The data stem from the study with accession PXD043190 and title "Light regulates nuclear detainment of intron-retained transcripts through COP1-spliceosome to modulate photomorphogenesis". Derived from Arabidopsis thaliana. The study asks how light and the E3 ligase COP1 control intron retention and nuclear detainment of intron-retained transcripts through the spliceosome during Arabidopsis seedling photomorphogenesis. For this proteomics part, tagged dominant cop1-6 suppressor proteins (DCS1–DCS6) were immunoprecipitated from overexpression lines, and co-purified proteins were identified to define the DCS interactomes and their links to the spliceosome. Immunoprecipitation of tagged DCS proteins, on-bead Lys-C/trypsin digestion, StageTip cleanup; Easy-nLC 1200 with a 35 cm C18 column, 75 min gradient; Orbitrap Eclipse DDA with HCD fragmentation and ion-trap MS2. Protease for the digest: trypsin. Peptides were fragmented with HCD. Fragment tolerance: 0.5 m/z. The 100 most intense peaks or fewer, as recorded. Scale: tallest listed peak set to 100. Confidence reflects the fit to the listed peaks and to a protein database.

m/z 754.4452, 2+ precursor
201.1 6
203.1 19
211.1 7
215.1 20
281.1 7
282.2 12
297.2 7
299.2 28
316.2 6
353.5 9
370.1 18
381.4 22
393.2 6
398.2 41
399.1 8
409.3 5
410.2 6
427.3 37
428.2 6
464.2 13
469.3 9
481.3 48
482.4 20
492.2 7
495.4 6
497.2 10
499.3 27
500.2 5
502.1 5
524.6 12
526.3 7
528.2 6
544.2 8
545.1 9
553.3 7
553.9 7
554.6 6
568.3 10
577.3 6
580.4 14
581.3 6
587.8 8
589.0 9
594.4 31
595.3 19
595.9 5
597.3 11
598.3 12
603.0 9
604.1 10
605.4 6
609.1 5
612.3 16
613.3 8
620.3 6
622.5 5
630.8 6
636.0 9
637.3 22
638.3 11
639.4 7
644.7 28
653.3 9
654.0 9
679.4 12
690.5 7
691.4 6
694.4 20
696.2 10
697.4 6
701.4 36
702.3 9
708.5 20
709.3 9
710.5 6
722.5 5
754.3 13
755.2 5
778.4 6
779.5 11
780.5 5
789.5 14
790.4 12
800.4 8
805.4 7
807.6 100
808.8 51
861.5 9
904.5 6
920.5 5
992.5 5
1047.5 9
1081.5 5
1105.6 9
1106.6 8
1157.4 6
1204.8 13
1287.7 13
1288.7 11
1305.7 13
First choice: IGKQPIAVPSNVTIA, probability 99%
Modifications: none; Molecular formula: C68H118N18O20; Monoisotopic mass: 1506.8770 Da; Explained intensity: 42%; Bond coverage: 9 of 14; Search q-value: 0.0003; Precursor neutral mass: 1506.876 Da; Termini: one end was not made by the enzyme; Residues the ladder does not order: I1-K3, P5-I6, S10-N11, I14-A15
What each peak is: y2 = 203.1, b3-H2O = 281.1, b3-NH3 = 282.2, b3 = 299.2, b4-H2O = 409.3, b4-NH3 = 410.2, b4 = 427.3, b4 iso1 = 428.2, y5-H2O = 499.3, b12++ = 603.0, b6-NH3 = 620.3, b6 = 637.3, b6 iso1 = 638.3, b13++ = 653.3, b7-H2O = 690.5, y7 = 701.4, y7 iso1 = 702.3, b7 = 708.5, b7 iso1 = 709.3, a8 = 779.5, b8-H2O = 789.5, y8 = 800.4, b8 = 807.6, b8 iso1 = 808.8, b9 = 904.5, y11 = 1081.5, b11 = 1105.6, b11 iso1 = 1106.6, b12 = 1204.8, b13-H2O = 1287.7, b13 = 1305.7